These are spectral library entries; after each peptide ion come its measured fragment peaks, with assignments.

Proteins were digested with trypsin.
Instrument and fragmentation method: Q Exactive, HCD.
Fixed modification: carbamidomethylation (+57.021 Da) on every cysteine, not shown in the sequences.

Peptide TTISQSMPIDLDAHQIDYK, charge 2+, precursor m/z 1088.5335
175.107 -- 10 <a2>
185.092 -- 15 <b2-H2O>
201.123 -- 10 <int IS>
203.102 -- 24 <b2>
216.098 -- 29 <int SQ>
285.119 -- 23 <int SQS-H2O>
298.176 -- 31 <b3-H2O>
303.130 -- 21 <int SQS>
310.176 -- 35 <y2>
385.154 -- 9
385.208 -- 14 <b4-H2O>
403.217 -- 11 <b4>
425.202 -- 11 <y3>
538.288 -- 9 <y4>
554.282 -- 9 <int PIDLD>
565.272 -- 11
582.288 -- 10
600.298 -- 12 <b6-H2O>
666.344 -- 14 <y5>
680.299 -- 11
762.378 -- 13
803.404 -- 20 <y6>
870.492 -- 34
870.995 -- 42
874.442 -- 26 <y7>
890.435 -- 21
989.469 -- 10 <y8>
1003.523 -- 11
1102.551 -- 14 <y9>
1118.546 -- 19
1217.579 -- 11 <y10>
1218.581 -- 12 <y10 13C>
1282.613 -- 8
1410.700 -- 13 <y12-NH3>
1427.715 -- 85 <y12>
1428.718 -- 100 <y12 13C>
1558.750 -- 9 <y13>
1559.755 -- 16 <y13 13C>
1645.788 -- 11 <y14>
1646.793 -- 20 <y14 13C>
Confidence: 99%

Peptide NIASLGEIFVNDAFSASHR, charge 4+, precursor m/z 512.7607
141.102 -- 11
155.118 -- 16
159.076 -- 9 <int AS>
173.128 -- 11
175.119 -- 31 <y1>
183.113 -- 15
187.071 -- 17 <int GE>
200.139 -- 87 <a2>
214.118 -- 9 <int VN>
219.149 -- 62 <int FV-CO>
228.134 -- 42 <b2>
230.077 -- 33 <int ND>
233.164 -- 17 <int IF-CO>
247.144 -- 20 <int FV>
254.149 -- 16
261.159 -- 13 <int IF>
299.171 -- 17 <b3>
300.155 -- 20 <int LGE>
301.114 -- 34 <int NDA>
312.177 -- 13 <y2>
329.145 -- 17 <int VND>
368.192 -- 15 <b4-H2O>
386.203 -- 13 <b4>
399.209 -- 28 <y3>
470.247 -- 36 <y4>
476.213 -- 9 <int FVND>
481.276 -- 10 <b5-H2O>
502.730 -- 26 <y9^2+>
539.278 -- 9 <b6-NH3>
552.264 -- 19 <y10^2+>
556.308 -- 8 <b6>
557.278 -- 100 <y5>
625.799 -- 18 <y11^2+>
685.351 -- 15 <b7>
704.346 -- 83 <y6>
775.383 -- 54 <y7>
890.410 -- 40 <y8>
987.429 -- 10 <y9-NH3>
1004.453 -- 72 <y9>
1103.521 -- 18 <y10>
Confidence: 99%

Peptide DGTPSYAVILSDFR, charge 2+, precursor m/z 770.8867
120.081 -- 9 <imm. F>
136.076 -- 23 <imm. Y>
157.097 -- 21 <int PS-CO>
167.081 -- 12 <int PS-H2O>
173.056 -- 11 <b2>
175.119 -- 14 <y1>
181.097 -- 5
185.092 -- 32 <int PS>
202.119 -- 4
210.087 -- 12
228.098 -- 32
233.165 -- 6
235.108 -- 7 <int YA>
246.108 -- 11 <a3>
256.093 -- 7 <b3-H2O>
268.129 -- 7
274.103 -- 15 <b3>
305.161 -- 5 <y2-NH3>
322.140 -- 5 <int SYA>
322.187 -- 100 <y2>
330.145 -- 20 <int PSY-H2O>
348.155 -- 21 <int PSY>
391.197 -- 7
419.192 -- 36 <int PSYA>
437.215 -- 7 <y3>
490.266 -- 5
518.261 -- 19 <int PSYAV>
524.246 -- 19 <y4>
603.241 -- 5 <b6-H2O>
631.345 -- 7 <int PSYAVI>
634.337 -- 8 <y11^2+>
637.330 -- 37 <y5>
674.276 -- 5 <b7-H2O>
675.857 -- 5 <y12-H2O^2+>
750.414 -- 66 <y6>
849.482 -- 49 <y7>
920.520 -- 50 <y8>
1083.583 -- 31 <y9>
1170.616 -- 30 <y10>
1267.669 -- 48 <y11>
Confidence: 99%

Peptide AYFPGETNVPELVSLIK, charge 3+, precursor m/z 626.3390
129.102 -- 18 <y1-H2O>
130.086 -- 15 <y1-NH3>
136.076 -- 47 <imm. Y>
141.102 -- 12
147.113 -- 21 <y1>
169.097 -- 26
171.149 -- 26
199.107 -- 17
199.144 -- 55
201.123 -- 12
207.113 -- 62 <a2>
216.098 -- 11
217.082 -- 15
227.102 -- 31
235.107 -- 44 <b2>
260.196 -- 12 <y2>
282.181 -- 14
284.124 -- 31 <int PGE>
340.186 -- 28 <int PEL>
361.198 -- 47
367.161 -- 15
385.171 -- 12 <int PGET>
439.254 -- 14 <int VPEL>
449.783 -- 53 <y8^2+>
460.312 -- 21 <y4>
478.253 -- 27
499.214 -- 28 <int PGETN>
522.291 -- 12
559.381 -- 15 <y5>
573.277 -- 14
598.283 -- 24 <int PGETNV>
621.363 -- 11
646.282 -- 13
672.464 -- 22 <y6>
674.325 -- 20
787.410 -- 22
801.506 -- 20 <y7>
858.447 -- 16
898.560 -- 100 <y8>
955.498 -- 84
Confidence: 99%

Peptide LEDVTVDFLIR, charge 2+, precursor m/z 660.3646
95.944 -- 4
101.071 -- 4
102.055 -- 22 <imm. E>
104.053 -- 4
110.072 -- 5
120.081 -- 9 <imm. F>
129.102 -- 14
136.076 -- 11
157.133 -- 8
173.128 -- 8 <int VT-CO>
175.119 -- 31 <y1>
183.113 -- 4 <int VT-H2O>
187.108 -- 22 <int DV-CO>
187.144 -- 5
197.128 -- 9
201.123 -- 9 <int VT>
215.103 -- 6 <int DV>
215.139 -- 100 <a2>
227.066 -- 5 <int ED-H2O>
243.134 -- 62 <b2>
245.077 -- 15 <int ED>
260.106 -- 4
271.176 -- 6 <y2-NH3>
288.203 -- 8 <y2>
298.140 -- 8 <int DVT-H2O>
316.150 -- 14 <int DVT>
358.160 -- 72 <b3>
376.186 -- 3 <int DFL>
401.287 -- 6 <y3>
409.171 -- 5
427.182 -- 5
429.234 -- 12
548.355 -- 48 <y4>
663.382 -- 30 <y5>
762.450 -- 31 <y6>
863.498 -- 86 <y7>
962.566 -- 27 <y8>
1077.594 -- 71 <y9>
1188.630 -- 4 <y10-H2O>
1206.636 -- 12 <y10>
Confidence: 99%